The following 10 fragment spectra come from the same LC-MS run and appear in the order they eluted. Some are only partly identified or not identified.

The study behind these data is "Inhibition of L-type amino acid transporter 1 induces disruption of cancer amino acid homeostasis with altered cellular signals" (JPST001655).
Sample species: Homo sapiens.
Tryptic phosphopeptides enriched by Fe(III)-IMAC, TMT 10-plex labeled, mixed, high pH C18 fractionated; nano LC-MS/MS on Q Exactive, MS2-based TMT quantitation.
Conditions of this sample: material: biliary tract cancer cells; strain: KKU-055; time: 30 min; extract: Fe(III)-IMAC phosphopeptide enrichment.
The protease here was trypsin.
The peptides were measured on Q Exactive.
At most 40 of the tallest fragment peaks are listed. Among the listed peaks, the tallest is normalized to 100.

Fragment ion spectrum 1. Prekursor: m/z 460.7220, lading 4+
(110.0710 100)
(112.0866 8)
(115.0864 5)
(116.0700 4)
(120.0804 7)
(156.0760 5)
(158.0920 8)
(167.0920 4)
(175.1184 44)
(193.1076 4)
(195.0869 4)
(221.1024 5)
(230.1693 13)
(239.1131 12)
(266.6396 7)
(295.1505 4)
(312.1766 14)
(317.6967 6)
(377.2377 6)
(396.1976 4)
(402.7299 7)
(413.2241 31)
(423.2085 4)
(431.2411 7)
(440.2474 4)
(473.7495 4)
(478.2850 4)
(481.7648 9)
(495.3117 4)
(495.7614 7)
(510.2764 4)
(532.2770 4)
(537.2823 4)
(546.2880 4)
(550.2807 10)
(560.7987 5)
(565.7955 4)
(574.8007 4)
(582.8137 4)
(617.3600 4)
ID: (tmt)-FTRTS(ph)GETTHTHR
ID confidence: 0.50
Next best: (tmt)-FTRT(ph)SGETTHTHR (confidence 0.40)
Same sequence; the site is what is uncertain.
Species: Homo sapiens
Annotated peaks (best match): 110.0710: immonium H | 112.0866: immonium R-17 | 120.0804: immonium F | 158.0920: y_1-17 | 175.1184: y_1 | 221.1024: int(TH-18) | 230.1693: whole tag | 239.1131: int(TH) | 266.6396: y_4-18^2+ | 295.1505: y_2-17 | 312.1766: y_2 | 317.6967: b_3^2+ | 377.2377: b_1 | 396.1976: y_3-17 | 402.7299: b_5-98^2+ | 413.2241: y_3 | 431.2411: b_6-98^2+ | 478.2850: b_2 | 495.7614: b_7-98^2+ | 532.2770: y_4-18 | 546.2880: b_8-98^2+ | 550.2807: y_4 | 617.3600: b_3-17

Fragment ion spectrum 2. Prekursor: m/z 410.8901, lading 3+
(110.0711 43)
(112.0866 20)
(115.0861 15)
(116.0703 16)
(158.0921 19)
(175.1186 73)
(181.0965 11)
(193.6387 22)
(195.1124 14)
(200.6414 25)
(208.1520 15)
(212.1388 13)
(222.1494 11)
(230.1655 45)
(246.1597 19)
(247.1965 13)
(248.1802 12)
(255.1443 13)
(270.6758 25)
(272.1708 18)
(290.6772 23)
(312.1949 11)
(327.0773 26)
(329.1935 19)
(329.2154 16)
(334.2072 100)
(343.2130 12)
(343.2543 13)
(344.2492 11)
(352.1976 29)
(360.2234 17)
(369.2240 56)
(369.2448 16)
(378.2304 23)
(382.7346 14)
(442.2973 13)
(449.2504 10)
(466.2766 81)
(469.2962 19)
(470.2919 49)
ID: (tmt)-RTPT(ph)PPPR
ID confidence: 0.95
Next best: -
Species: Homo sapiens
Order not shown by the fragments: T2-T4
Annotated peaks: 112.0866: immonium R-17 | 158.0921: y_1-17 | 175.1186: y_1 | 193.6387: b_1^2+ | 195.1124: int(PP) | 255.1443: y_2-17 | 272.1708: y_2 | 334.2072: b_4-98^2+ | 352.1976: y_3-17 | 369.2240: y_3 | 378.2304: precursor-98^3+ | 382.7346: b_5-98^2+ | 449.2504: y_4-17 | 466.2766: y_4 | 470.2919: b_2-17

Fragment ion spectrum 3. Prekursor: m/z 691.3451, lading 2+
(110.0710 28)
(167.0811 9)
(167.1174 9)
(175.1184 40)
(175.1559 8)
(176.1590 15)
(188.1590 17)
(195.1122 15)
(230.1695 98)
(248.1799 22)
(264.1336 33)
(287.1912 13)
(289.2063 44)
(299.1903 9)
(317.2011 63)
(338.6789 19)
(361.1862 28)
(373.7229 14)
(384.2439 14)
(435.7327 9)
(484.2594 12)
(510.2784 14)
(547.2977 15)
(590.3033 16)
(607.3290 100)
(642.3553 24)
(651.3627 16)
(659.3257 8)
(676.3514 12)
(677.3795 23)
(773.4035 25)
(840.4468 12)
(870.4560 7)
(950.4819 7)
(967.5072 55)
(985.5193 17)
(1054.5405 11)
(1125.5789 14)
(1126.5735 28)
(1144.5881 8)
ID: (tmt)-SPPPS(ph)PPTHR
ID confidence: 0.99
Next best: -
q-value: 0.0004
Species: Homo sapiens
Order not shown by the fragments: P2-S5, P7-H9
Annotated peaks: 110.0710: immonium H | 167.1174: int(PP-28) | 175.1184: y_1 | 195.1122: int(PP) | 230.1695: whole tag | 289.2063: a_1 | 317.2011: b_1 | 338.6789: y_6-98^2+ | 435.7327: y_8-98^2+ | 484.2594: y_9-98^2+ | 510.2784: y_4 | 590.3033: y_5-17 | 607.3290: y_5 | 642.3553: precursor-98^2+ | 676.3514: y_6-98 | 677.3795: b_5-98 | 773.4035: y_7-98 | 870.4560: y_8-98 | 967.5072: y_9-98

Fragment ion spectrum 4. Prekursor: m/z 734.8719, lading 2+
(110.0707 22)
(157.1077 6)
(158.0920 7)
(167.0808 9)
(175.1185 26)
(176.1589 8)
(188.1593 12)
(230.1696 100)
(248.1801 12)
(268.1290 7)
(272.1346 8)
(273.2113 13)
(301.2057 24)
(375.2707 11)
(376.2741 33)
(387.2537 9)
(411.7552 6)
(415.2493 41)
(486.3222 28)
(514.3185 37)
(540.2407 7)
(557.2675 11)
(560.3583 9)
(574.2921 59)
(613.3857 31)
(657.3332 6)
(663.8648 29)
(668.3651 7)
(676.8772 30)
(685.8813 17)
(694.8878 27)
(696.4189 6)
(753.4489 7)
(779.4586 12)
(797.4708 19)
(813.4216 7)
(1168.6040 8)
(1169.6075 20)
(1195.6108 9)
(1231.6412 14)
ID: (tmt)-ANVVTT(ph)PSTNR
ID confidence: 0.90
Next best: (tmt)-ANVVT(ph)TPSTNR (confidence 0.05)
Same sequence; the site is what is uncertain.
Species: Homo sapiens
Order not shown by the fragments: T5-T6, P7-N10
Annotated peaks (best match): 157.1077: y_1-18 | 158.0920: y_1-17 | 175.1185: y_1 | 230.1696: whole tag | 272.1346: y_2-17 | 273.2113: a_1 | 301.2057: b_1 | 387.2537: a_2 | 415.2493: b_2 | 486.3222: a_3 | 514.3185: b_3 | 557.2675: y_5-17 | 574.2921: y_5 | 613.3857: b_4 | 657.3332: y_6-98 | 685.8813: precursor-98^2+ | 696.4189: b_5-18 | 797.4708: b_6-98

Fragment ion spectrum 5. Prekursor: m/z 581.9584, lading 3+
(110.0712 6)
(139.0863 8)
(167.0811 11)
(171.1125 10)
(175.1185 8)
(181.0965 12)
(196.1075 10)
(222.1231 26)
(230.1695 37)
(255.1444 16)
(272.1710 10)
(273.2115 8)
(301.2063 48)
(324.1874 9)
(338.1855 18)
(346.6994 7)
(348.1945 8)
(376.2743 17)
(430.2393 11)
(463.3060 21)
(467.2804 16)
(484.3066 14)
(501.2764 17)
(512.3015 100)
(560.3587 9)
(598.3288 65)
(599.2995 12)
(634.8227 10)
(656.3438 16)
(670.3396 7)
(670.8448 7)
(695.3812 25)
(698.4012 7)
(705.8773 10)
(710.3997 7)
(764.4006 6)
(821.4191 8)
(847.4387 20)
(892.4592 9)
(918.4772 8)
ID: (tmt)-APNPTATS(ph)PPASAPR
ID confidence: 0.90
Next best: (tmt)-APNPTAT(ph)SPPASAPR (confidence 0.05)
Same sequence; the site is what is uncertain.
Species: Homo sapiens
Order not shown by the fragments: P2-N3, P4-T5, A6-S8, S12-A13
Annotated peaks (best match): 175.1185: y_1 | 230.1695: whole tag | 255.1444: y_2-17 | 272.1710: y_2 | 273.2115: a_1 | 301.2063: b_1 | 348.1945: y_7^2+ | 430.2393: y_4 | 484.3066: a_3 | 501.2764: y_5 | 512.3015: b_3 | 598.3288: y_6 | 695.3812: y_7 | 710.3997: b_5

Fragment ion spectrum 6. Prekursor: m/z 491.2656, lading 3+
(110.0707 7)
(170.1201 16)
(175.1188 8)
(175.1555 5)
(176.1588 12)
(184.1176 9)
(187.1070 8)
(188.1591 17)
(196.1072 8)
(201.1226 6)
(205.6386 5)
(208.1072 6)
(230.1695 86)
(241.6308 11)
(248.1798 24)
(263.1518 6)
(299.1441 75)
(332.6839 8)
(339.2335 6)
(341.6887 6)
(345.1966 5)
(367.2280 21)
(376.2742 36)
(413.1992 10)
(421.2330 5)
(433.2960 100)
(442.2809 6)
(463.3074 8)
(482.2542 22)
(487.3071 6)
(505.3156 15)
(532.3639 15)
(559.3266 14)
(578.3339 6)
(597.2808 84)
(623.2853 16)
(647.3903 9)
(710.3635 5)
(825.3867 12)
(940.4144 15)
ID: (tmt)-SVTSS(ph)PVEK(tmt)
ID confidence: 0.65
Next best: (tmt)-SVTS(ph)SPVEK(tmt) (confidence 0.10); (tmt)-SVT(ph)SSPVEK(tmt) (confidence 0.10); (tmt)-S(ph)VTSSPVEK(tmt) (confidence 0.05)
Same sequence; the site is what is uncertain.
Species: Homo sapiens
Annotated peaks (best match): 230.1695: whole tag | 376.2742: y_1 | 487.3071: y_2-18 | 505.3156: y_2

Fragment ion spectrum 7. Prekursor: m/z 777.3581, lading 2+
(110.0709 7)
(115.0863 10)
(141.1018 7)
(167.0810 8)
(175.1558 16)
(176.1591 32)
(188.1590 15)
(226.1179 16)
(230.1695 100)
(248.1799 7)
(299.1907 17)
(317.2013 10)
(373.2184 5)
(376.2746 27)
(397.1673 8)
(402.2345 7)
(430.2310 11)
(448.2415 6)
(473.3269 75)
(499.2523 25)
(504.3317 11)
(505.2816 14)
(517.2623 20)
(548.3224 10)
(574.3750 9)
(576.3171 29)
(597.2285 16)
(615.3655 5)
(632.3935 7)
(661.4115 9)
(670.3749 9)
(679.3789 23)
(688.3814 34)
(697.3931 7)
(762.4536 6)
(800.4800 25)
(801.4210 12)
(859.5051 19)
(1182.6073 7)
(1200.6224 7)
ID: (tmt)-S(ph)MS(ph)PTSTPK(tmt)
ID confidence: 0.99
Next best: -
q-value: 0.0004
Species: Homo sapiens
Order not shown by the fragments: M2-S3
Annotated peaks: 230.1695: whole tag | 373.2184: y_5-17^2+ | 376.2746: y_1 | 397.1673: b_1 | 430.2310: b_2-98 | 473.3269: y_2 | 574.3750: y_3 | 597.2285: b_3-98 | 661.4115: y_4 | 762.4536: y_5 | 859.5051: y_6

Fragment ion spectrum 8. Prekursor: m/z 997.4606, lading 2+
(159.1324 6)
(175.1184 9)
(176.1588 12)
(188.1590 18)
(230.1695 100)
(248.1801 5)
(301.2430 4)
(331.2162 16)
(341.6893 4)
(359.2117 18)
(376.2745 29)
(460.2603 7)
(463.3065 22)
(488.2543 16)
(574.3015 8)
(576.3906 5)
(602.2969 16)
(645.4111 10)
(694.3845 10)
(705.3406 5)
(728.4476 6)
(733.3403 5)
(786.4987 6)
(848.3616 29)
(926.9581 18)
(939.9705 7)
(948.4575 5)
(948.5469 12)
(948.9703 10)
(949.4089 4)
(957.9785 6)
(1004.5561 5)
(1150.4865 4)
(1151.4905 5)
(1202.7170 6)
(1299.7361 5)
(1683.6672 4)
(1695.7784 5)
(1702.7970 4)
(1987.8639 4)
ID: (tmt)-EENMDTSNTS(ph)ISK(tmt)
ID confidence: 0.95
Next best: -
Species: Homo sapiens
Order not shown by the fragments: S7-N8, T9-S10
Annotated peaks: 230.1695: whole tag | 331.2162: a_1 | 359.2117: b_1 | 376.2745: y_1 | 460.2603: a_2 | 463.3065: y_2 | 488.2543: b_2 | 574.3015: a_3 | 576.3906: y_3 | 602.2969: b_3 | 645.4111: y_4-98 | 705.3406: a_4 | 733.3403: b_4 | 848.3616: b_5 | 949.4089: b_6 | 1150.4865: b_8 | 1151.4905: b_8 13C

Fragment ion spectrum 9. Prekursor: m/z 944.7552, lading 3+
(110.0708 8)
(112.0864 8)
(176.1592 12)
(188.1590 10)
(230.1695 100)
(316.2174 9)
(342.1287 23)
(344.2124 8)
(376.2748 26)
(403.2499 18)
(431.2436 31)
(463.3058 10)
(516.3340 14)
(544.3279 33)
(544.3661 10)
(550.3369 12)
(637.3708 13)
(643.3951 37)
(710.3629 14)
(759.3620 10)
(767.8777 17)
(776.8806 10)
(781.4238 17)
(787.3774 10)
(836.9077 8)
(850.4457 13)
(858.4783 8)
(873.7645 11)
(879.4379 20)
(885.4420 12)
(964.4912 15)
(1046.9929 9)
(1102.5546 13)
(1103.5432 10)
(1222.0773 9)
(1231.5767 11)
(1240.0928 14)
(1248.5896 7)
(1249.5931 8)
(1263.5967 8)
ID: (tmt)-NSLVTGGEDDRMS(ph)VNS(ph)GSSSSK(tmt)
ID confidence: 0.85
Next best: (tmt)-NSLVTGGEDDRMS(ph)VNSGS(ph)SSSK(tmt) (confidence 0.10)
Same sequence; the site is what is uncertain.
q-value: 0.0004
Species: Homo sapiens
Order not shown by the fragments: T5-G7, E8-D9, D10-S16, G17-S18
Annotated peaks (best match): 112.0864: immonium R-17 | 230.1695: whole tag | 316.2174: a_1 | 344.2124: b_1 | 376.2748: y_1 | 403.2499: a_2 | 431.2436: b_2 | 463.3058: y_2 | 516.3340: a_3 | 544.3279: b_3 | 550.3369: y_3 | 637.3708: y_4 | 643.3951: b_4 | 781.4238: y_6 | 787.3774: b_13-98^2+ | 836.9077: b_14-98^2+ | 850.4457: y_7-98 | 858.4783: b_7 | 964.4912: y_8-98 | 1102.5546: b_9

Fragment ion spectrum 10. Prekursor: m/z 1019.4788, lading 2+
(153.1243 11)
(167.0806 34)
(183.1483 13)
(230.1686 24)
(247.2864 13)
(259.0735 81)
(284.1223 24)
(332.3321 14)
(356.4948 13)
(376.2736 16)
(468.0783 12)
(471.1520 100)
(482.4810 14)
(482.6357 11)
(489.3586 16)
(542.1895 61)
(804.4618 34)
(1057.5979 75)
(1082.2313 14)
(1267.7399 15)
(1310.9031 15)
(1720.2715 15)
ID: (ac)-S(ph)M(ox)PDAMPLPGVGEELK(tmt)
ID confidence: 0.99
Next best: -
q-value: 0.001
Species: Homo sapiens
Order not shown by the fragments: S1-M6, P7-L8, P9-V11, G12-E14
Annotated peaks: 230.1686: whole tag | 259.0735: b_2-98 | 284.1223: int(PDA) | 376.2736: y_1 | 471.1520: b_4-98 | 489.3586: y_2 | 542.1895: b_5-98 | 804.4618: y_5 | 1057.5979: y_8 | 1267.7399: y_10